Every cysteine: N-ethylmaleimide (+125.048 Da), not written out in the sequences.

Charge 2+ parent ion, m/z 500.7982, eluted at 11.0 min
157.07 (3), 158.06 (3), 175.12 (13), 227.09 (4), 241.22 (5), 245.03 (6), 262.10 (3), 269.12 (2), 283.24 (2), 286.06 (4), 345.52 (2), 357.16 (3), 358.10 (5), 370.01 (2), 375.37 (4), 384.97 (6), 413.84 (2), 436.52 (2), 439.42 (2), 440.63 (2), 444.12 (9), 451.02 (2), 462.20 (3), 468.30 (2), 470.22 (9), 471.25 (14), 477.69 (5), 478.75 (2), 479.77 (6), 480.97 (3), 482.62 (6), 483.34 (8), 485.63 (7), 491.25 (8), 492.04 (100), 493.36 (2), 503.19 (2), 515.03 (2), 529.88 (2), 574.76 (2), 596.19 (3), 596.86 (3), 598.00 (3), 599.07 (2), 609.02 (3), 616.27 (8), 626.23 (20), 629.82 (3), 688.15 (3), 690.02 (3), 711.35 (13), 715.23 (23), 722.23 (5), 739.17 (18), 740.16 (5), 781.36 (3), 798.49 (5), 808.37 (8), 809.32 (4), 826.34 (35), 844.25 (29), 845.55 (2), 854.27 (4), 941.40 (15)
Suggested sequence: REVLQISR
Est. probability: 0.99
PTMs: none; Theoretical neutral mass: 999.5825 Da; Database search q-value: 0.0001; Stretches of unproven order: none
Explained peaks: {"175.12": "y1", "262.10": "y2", "503.19": "y4", "616.27": "y5", "715.23": "y6", "844.25": "y7", "286.06": "b2", "384.97": "b3", "626.23": "b5", "739.17": "b6", "826.34": "b7", "245.03": "y2-NH3", "722.23": "b6-NH3", "808.37": "b7-H2O", "470.22": "a4", "711.35": "a6", "492.04": "p-H2O 2+", "740.16": "b6 isotope"}

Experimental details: The digestion used trypsin. Instrument: Orbitrap Fusion Lumos, CID. Expect fragment mass errors of up to 0.5 m/z.